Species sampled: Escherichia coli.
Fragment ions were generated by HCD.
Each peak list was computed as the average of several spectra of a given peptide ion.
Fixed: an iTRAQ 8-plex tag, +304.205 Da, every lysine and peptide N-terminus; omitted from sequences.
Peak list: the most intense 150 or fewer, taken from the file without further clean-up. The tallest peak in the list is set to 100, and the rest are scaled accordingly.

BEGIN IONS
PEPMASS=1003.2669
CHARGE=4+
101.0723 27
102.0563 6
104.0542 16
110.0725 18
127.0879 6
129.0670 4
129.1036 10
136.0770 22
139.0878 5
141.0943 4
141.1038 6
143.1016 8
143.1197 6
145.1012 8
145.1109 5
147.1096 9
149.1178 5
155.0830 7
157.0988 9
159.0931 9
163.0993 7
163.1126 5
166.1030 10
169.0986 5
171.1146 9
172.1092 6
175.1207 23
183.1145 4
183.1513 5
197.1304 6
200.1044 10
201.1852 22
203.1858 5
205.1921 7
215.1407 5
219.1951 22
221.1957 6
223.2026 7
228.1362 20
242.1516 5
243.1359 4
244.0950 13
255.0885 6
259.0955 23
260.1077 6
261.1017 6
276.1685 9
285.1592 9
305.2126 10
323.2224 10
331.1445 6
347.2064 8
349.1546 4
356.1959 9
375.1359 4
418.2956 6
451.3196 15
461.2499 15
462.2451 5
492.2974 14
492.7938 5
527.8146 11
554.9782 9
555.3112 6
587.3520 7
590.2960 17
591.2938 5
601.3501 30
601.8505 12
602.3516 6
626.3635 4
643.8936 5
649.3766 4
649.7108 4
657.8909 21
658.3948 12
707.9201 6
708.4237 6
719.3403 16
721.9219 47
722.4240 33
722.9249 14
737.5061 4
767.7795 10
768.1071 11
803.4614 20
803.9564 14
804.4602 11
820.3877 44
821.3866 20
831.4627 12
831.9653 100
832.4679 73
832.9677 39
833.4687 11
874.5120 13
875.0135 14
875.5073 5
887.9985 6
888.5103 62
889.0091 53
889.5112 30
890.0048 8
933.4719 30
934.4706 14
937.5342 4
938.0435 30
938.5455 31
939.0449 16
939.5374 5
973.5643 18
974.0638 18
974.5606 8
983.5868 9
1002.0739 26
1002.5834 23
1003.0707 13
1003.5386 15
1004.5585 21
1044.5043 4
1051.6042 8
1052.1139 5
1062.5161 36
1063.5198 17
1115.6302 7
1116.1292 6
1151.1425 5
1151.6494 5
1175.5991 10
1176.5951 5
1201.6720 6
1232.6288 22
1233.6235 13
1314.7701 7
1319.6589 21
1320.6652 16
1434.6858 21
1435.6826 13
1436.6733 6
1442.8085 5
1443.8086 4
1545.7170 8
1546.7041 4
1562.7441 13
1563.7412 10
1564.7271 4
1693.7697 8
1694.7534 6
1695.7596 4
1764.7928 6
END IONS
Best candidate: KMDAFIQYGIVAGVQAM(+15.99)QDSGLEITEENATR
Est. probability: 0.99
Modifications: oxidation on M17
Chemical formula: C159[13C]14H281N45[15N]2O57S2
Theoretical neutral mass: 4009.0386 Da
Cleavages seen: 28 of 30
Protein match: 3-oxoacyl-[acyl-carrier-protein] synthase 2 (fabF, P0AAI5)
Order taken from the database: M2-D3, G13-V14
Fragment assignments: 101.07 [Imm-Q]; 102.06 [Imm-E]; 104.05 [Imm-M]; 129.07 [internal-AG]; 129.10 [internal-GV-CO]; 136.08 [Imm-Y]; 143.12 [internal-GI-CO]; 157.10 [internal-GV]; 171.11 [internal-GI]; 172.11 [internal-QA-CO]; 175.12 [y1+]; 197.13 [internal-IT-H2O]; 200.10 [internal-QA]; 215.14 [internal-IT]; 228.14 [internal-VQ]; 242.15 [internal-IQ]; 243.14 [internal-LE]; 244.10 [internal-QD]; 259.10 [internal-EE]; 276.17 [y2+]; 285.16 [internal-GVQ]; 305.21 [cleaved tag]; 347.21 [y3+]; 349.15 [internal-QYG]; 356.20 [internal-AGVQ]; 461.25 [y4+]; 462.25 [internal-IQYG]; 492.30 [b3++]; 492.79 [b3++ isotope]; 527.81 [b4++]; 590.30 [y5+]; 591.29 [y5+ isotope]; 601.35 [b5++]; 601.85 [b5++ isotope]; 602.35 [b5++ 2nd isotope]; 649.38 [b6-NH3++]; 657.89 [b6++]; 658.39 [b6++ isotope]; 719.34 [y6+]; 721.92 [b7++]; 722.42 [b7++ isotope]; 722.92 [b7++ 2nd isotope]; 737.51 [b1+]; 803.46 [b8++]; 803.96 [b8++ isotope]; 804.46 [b8++ 2nd isotope]; 820.39 [y7+]; 821.39 [y7+ isotope]; 831.97 [b9++]; 832.47 [b9++ isotope]; 832.97 [b9++ 2nd isotope]; 833.47 [b9++ 3rd isotope]; 888.51 [b10++]; 889.01 [b10++ isotope]; 889.51 [b10++ 2nd isotope]; 890.00 [b10++ 3rd isotope]; 933.47 [y8+]; 934.47 [y8+ isotope]; 938.04 [b11++]; 938.55 [b11++ isotope]; 939.04 [b11++ 2nd isotope]; 939.54 [b11++ 3rd isotope]; 973.56 [b12++]; 974.06 [b12++ isotope]; 974.56 [b12++ 2nd isotope]; 983.59 [b3+]; 1044.50 [y9-H2O+]; 1051.60 [b14++]; 1052.11 [b14++ isotope]; 1062.52 [y9+]; 1063.52 [y9+ isotope]; 1115.63 [b15++]; 1116.13 [b15++ isotope]; 1151.14 [b16++]; 1151.65 [b16++ isotope]; 1175.60 [y10+]; 1176.60 [y10+ isotope]; 1232.63 [y11+]; 1233.62 [y11+ isotope]; 1314.77 [b6+]; 1319.66 [y12+]; 1320.67 [y12+ isotope]; 1434.69 [y13+]; 1435.68 [y13+ isotope]; 1436.67 [y13+ 2nd isotope]; 1545.72 [y14-NH3+]; 1546.70 [y14-NH3+ isotope]; 1562.74 [y14+]; 1563.74 [y14+ isotope]; 1564.73 [y14+ 2nd isotope]